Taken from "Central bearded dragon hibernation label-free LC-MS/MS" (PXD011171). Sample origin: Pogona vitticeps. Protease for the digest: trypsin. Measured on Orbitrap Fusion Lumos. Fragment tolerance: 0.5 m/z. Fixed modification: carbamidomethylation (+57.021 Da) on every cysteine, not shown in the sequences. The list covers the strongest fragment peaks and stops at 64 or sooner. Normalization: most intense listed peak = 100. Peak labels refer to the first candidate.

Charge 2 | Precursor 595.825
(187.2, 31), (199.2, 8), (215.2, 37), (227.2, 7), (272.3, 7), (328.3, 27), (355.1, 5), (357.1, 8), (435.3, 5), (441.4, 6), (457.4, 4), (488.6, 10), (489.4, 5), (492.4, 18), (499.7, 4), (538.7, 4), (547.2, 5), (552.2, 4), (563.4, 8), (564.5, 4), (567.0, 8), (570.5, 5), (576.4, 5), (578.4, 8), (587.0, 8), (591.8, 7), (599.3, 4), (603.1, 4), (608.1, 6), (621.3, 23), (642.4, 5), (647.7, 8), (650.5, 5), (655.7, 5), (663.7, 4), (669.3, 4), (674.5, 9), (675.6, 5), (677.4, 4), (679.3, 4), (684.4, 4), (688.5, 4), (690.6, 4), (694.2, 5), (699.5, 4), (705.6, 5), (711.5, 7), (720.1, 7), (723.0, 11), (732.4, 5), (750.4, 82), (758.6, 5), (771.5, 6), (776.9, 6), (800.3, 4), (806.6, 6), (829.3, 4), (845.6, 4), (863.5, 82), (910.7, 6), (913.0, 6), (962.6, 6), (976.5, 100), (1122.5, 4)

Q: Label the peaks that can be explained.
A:
* 272.3 = y2
* 435.3 = y3
* 492.4 = y4
* 621.3 = y5
* 750.4 = y6
* 863.5 = y7
* 976.5 = y8
* 488.6 = y8²⁺
* 215.2 = b2
* 328.3 = b3
* 441.4 = b4
* 570.5 = b5
* 699.5 = b6
* 732.4 = y6-H2O
* 845.6 = y7-H2O
* 187.2 = a2
* 587.0 = precursor-H2O²⁺

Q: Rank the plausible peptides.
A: TLLIEEGYPR
Match confidence: 99%

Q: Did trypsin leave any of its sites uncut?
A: Count: 0.

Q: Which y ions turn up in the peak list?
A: y2, y3, y4, y5, y6, y7 and y8.

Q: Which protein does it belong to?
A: Secretogranin-1 (CHGB, A0ABM5GN56), residues 478 to 487.